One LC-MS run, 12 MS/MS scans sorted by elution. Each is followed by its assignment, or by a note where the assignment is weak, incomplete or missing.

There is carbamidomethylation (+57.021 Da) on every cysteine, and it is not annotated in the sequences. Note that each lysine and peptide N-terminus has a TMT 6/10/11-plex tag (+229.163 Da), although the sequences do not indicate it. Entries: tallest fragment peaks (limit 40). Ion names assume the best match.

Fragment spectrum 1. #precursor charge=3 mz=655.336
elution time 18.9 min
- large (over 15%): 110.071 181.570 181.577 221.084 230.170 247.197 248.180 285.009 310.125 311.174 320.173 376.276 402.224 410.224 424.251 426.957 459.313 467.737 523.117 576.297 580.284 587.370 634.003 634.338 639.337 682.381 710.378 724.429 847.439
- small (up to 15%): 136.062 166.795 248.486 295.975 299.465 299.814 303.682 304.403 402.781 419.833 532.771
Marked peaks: y1 376.276, b2 424.251, b5 639.337, b5 2+ 320.173, b6 710.378, b7 847.439, b8 2+ 467.737, y2-CH4SO 459.313, y3-CH4SO 587.370, y3-NH3 634.338, y4-CH4SO 724.429, b5-H2O 2+ 311.174, b10-NH3 2+ 580.284, a6 682.381, precursor-CH4SO 3+ 634.003, imm H 110.071, whole tag 230.170
ID: GHASGAHSNQHQM(+15.99)K
Match confidence: 0.70
Other candidates: nothing close

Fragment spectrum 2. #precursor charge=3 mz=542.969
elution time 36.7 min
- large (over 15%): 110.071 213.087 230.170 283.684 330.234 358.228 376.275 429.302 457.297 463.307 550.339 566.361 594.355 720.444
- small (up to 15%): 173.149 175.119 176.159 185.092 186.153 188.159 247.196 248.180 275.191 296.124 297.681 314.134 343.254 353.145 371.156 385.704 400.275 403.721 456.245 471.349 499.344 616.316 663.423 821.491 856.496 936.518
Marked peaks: none
ID: none found
A peptide near this m/z would explain some peaks: QVHPDTGISSK/3 at m/z 542.98, with y1 376.275, b2 457.297, y2 463.307, y3 550.339, b3 594.355, y4 663.423, y5 720.444, y6 821.491, y7 936.518

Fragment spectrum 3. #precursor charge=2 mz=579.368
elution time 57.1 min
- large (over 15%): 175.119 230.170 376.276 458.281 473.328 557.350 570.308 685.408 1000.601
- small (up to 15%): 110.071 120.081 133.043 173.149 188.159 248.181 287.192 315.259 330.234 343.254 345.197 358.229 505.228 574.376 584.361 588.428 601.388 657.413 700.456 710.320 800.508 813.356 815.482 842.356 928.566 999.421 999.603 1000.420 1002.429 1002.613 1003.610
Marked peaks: none
ID: no peptide assigned

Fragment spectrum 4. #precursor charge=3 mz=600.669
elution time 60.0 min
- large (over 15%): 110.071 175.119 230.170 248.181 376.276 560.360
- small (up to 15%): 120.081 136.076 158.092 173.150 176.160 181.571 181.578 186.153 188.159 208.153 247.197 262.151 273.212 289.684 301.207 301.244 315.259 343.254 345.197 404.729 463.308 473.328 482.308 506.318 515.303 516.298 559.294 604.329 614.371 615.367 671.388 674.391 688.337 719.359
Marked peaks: y1 175.119, y5 559.294, y6 688.337, b1 301.207, b3 516.298, b4 615.367, y1-NH3 158.092, a1 273.212, whole tag 230.170
ID: ANTVLERVEGAQQR
Match confidence: 0.90
Other candidates: nothing close

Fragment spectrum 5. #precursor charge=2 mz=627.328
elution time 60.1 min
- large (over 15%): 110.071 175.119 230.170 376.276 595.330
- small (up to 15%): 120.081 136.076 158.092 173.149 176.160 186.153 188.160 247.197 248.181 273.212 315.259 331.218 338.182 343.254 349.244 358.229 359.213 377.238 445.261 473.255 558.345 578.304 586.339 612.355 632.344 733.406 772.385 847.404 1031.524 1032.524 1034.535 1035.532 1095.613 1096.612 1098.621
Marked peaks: y1 175.119, b1 359.213, b2 473.255, b3 586.339, b4 733.406, y1-NH3 158.092, a1 331.218, a2 445.261, a3 558.345, precursor-CH4SO 2+ 595.330, imm F 120.081, whole tag 230.170
ID: ENIFQM(+15.99)AR
Match confidence: 0.75
Other candidates: nothing close

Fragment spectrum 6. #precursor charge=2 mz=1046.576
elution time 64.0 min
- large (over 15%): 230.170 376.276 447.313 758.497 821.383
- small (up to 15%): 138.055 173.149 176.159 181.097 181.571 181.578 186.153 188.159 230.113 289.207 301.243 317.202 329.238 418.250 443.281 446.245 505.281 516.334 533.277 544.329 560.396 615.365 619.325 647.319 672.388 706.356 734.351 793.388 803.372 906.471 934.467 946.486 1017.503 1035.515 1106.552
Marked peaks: none
ID: none found

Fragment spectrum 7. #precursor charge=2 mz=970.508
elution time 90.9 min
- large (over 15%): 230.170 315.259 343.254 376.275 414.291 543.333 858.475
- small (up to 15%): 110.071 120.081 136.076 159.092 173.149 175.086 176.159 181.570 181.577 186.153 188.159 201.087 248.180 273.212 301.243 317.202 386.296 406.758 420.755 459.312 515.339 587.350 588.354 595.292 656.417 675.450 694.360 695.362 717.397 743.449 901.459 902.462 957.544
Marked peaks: none
ID: no reliable match

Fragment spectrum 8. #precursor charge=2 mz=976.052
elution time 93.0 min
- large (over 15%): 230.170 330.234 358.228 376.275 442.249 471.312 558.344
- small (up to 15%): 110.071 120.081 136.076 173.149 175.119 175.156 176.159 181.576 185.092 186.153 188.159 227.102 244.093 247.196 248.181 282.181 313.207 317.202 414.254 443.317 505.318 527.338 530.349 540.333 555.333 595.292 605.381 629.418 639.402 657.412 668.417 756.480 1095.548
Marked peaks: none
ID: no peptide assigned

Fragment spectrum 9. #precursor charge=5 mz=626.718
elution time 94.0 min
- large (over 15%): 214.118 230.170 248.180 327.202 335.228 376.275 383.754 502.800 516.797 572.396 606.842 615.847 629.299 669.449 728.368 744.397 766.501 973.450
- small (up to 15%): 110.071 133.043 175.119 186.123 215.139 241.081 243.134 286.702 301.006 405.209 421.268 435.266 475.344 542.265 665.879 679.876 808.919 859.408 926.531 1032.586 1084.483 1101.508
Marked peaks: none
ID: unidentified

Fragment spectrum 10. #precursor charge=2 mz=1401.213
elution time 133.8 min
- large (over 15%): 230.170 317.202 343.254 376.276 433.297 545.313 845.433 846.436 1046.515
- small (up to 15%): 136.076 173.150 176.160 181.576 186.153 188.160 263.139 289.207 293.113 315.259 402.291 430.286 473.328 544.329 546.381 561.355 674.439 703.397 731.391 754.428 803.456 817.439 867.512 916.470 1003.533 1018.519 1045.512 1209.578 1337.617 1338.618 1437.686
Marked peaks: none
ID: no confident match
A peptide near this m/z would explain some peaks: SLDWNAEYEVYVVAENQQGK/2 at m/z 1400.71, with y1 376.276, b2 430.286, y2 433.297, b3 545.313, y3 561.355, b4 731.391, y5 803.456, b5 845.433, b6 916.470, y7 1003.533, b7 1045.512, b9 1337.617

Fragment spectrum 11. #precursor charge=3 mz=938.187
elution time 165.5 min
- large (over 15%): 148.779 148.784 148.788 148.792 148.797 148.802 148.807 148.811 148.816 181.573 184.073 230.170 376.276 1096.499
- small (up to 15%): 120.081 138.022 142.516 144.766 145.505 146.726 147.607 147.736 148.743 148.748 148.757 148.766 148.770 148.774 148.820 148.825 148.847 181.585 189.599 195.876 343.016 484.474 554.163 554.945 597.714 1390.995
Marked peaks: none
ID: none found

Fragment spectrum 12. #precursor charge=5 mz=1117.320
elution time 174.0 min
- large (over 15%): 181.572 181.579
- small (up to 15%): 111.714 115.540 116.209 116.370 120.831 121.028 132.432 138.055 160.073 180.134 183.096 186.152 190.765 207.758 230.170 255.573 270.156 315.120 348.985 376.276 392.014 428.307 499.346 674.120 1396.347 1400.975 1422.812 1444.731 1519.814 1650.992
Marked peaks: none
ID: unassigned

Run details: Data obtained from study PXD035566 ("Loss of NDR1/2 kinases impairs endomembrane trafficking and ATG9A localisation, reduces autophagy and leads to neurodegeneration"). Organism of origin: Mus musculus. Sample conditions: strain: C57BL/6J background; material: hippocampus; time: postnatal day 20; extract: total proteome (phospho-enrichment flow-through), high-pH reversed-phase fraction; tmt mix: 5 control and 5 Ndr1/2 double knockout hippocampi; fraction: high-pH fraction 4. Proteolysis: trypsin. Fragment spectra were generated by HCD and measured on Orbitrap Eclipse.